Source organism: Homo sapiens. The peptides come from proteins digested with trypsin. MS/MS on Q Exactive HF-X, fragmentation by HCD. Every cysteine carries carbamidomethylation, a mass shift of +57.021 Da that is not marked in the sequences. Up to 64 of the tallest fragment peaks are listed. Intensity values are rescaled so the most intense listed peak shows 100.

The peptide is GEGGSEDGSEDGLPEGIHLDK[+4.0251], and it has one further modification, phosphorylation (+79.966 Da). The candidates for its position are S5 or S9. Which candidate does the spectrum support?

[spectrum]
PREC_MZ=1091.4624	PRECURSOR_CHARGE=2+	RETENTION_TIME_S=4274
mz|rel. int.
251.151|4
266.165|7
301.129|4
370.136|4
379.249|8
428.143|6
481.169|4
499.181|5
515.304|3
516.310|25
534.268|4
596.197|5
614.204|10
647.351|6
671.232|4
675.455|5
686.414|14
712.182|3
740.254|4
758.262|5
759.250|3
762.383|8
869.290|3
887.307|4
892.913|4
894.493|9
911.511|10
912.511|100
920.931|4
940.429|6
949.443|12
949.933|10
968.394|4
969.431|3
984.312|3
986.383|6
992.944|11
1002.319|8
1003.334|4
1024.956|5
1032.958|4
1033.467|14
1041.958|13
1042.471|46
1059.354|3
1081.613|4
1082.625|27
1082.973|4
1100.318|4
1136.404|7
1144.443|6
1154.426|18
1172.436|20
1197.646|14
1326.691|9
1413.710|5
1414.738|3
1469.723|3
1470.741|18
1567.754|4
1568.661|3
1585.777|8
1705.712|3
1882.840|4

The modified site is S5, giving GEGGS[+79.9663]EDGSEDGLPEGIHLDK[+4.0251]. Looking at y13 at 1413.710, y14 at 1470.741 and y15 at 1585.777, the match is with S5, not with S9.

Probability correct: 0.99
Identified fragments: 266.165 = y2 | 379.249 = y3 | 516.310 = y4 | 686.414 = y6 | 912.511 = y8 | 1082.625 = y10 | 1197.646 = y11 | 1326.691 = y12 | 1413.710 = y13 | 1470.741 = y14 | 1585.777 = y15 | 712.182 = b7 | 1100.318 = b11 | 894.493 = y8-H2O | 1567.754 = y15-H2O | 920.931 = y18-H3PO4^2 | 949.443 = y19-H3PO4^2 | 370.136 = b5-H3PO4 | 499.181 = b6-H3PO4 | 614.204 = b7-H3PO4 | 671.232 = b8-H3PO4 | 758.262 = b9-H3PO4 | 887.307 = b10-H3PO4 | 1002.319 = b11-H3PO4 | 1059.354 = b12-H3PO4 | 1172.436 = b13-H3PO4 | 1705.712 = b18-H3PO4 | 1042.471 = precursor-H3PO4^2 | 251.151 = int IH | 534.268 = int PEGIH | 647.351 = int PEGIHL